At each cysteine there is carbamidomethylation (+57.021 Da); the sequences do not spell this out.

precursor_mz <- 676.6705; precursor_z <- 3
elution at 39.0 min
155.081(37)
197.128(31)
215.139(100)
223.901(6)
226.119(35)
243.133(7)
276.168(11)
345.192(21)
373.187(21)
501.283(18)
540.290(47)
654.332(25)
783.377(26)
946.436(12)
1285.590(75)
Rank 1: EIPGAFKPNQYENPNGPR
Conf.: 90%
Close rivals: nothing close
Calculated mass: 2026.9861 Da
Share of listed intensity explained: 88%
Backbone bonds with an ion: 6 of 17
Order taken from the database: E1-I2, P3-K7, P8-Q10, P14-R18
Annotation:
* 155.081 = internal PG
* 215.139 = a2
* 226.119 = internal PGA
* 243.133 = b2
* 276.168 = internal FK
* 373.187 = internal PGAF
* 501.283 = internal PGAFK
* 540.290 = y5
* 654.332 = y6
* 783.377 = y7
* 946.436 = y8
* 1285.590 = y11

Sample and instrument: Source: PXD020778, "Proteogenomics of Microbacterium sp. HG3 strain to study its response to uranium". The analysed material came from Microbacterium sp. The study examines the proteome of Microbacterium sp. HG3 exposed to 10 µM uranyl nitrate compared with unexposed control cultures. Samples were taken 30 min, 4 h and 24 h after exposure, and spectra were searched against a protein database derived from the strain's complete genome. The sample: strain: HG3. Proteins were cut into peptides with trypsin. Measured on Q Exactive HF.